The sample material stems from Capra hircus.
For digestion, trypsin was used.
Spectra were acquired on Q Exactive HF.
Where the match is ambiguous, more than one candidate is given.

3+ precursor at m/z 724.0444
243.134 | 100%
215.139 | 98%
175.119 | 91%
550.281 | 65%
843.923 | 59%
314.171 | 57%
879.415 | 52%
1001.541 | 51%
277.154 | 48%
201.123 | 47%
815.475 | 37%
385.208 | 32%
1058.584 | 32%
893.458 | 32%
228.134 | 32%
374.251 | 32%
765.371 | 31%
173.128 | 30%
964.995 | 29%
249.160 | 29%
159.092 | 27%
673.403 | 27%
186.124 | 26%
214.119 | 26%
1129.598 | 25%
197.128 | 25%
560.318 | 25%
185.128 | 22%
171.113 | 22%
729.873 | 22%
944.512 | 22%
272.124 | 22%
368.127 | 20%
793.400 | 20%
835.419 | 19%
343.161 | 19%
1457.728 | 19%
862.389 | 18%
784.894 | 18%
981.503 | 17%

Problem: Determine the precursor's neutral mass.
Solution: It comes to 2169.111 Da, via (m/z − 1.00728) × 3.

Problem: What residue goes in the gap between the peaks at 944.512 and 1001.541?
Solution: The interval measures 57.029 and matches glycine (G), residue mass 57.021.

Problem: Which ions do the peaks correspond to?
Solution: y1 (175.12), y3 (374.25), y5 (560.32), y6 (673.40), y8 (815.48), y9 (944.51), y10 (1001.54), y11 (1129.60), y14 (1457.73), y15^2 (793.40), y16^2 (843.92), y17^2 (893.46), b2 (243.13), b3 (314.17), b4 (385.21), y15-NH3^2 (784.89), a2 (215.14), int AV (171.11), int VT-CO (173.13), int AL (185.13), int VT (201.12), int EAA (272.12)

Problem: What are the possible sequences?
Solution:
1. LEAAVTQAEQQGEAALADAKR (0.99)

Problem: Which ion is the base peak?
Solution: The ion observed at m/z 243.134 is b2. It represents the first 2 residues (LE), charge 1+.

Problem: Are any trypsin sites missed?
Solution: missed=1; after K20.

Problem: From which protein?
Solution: IF rod domain-containing protein (LOC102183766, A0A452F6T2), residues 351 to 371; number of other genes with the same peptide: 1.